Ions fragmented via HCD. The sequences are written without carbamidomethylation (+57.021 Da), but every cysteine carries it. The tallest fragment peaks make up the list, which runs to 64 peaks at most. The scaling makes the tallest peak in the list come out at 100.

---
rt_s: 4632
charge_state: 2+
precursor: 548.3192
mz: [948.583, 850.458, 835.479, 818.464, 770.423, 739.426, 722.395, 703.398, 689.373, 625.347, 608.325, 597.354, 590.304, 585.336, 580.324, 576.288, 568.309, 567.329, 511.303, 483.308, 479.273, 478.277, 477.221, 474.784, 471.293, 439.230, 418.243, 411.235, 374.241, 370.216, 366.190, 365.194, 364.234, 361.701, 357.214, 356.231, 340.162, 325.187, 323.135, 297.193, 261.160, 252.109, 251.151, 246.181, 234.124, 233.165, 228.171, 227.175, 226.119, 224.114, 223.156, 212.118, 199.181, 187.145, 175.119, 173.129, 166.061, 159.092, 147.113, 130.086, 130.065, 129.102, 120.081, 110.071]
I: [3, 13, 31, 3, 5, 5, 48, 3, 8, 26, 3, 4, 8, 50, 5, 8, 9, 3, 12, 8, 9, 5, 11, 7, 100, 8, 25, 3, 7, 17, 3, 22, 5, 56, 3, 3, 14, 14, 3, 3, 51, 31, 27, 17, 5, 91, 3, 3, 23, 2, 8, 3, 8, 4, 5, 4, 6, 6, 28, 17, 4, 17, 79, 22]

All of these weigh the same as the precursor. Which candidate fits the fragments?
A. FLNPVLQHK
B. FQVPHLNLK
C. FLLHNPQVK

The peptide is FLLHNPQVK (C). Matching b and y ions: 5 for A, 5 for B and 14 for C.

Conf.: confident, 99%
Fragment annotation:
ion	m/z
immonium H	110.071
immonium F	120.081
y1-H2O	129.102
y1-NH3	130.086
y1	147.113
internal-LL-CO	199.181
internal-LH-CO	223.156
internal-HN-CO	224.114
internal-PQ	226.119
internal-LL	227.175
y2-H2O	228.171
a2	233.165
y2	246.181
internal-LH	251.151
internal-HN	252.109
b2	261.160
internal-PQV	325.187
internal-NPQ	340.162
b3-H2O	356.231
y3-NH3	357.214
b6 2+	361.701
internal-LLH	364.234
internal-LHN	365.194
b3	374.241
y7 2+	418.243
internal-NPQV	439.230
y4	471.293
y8 2+	474.784
internal-HNPQ	477.221
internal-LLHN	478.277
a4	483.308
b4	511.303
y5-NH3	568.309
y5	585.336
a5	597.354
b5-NH3	608.325
b5	625.347
b6	722.395
y7	835.479
b7	850.458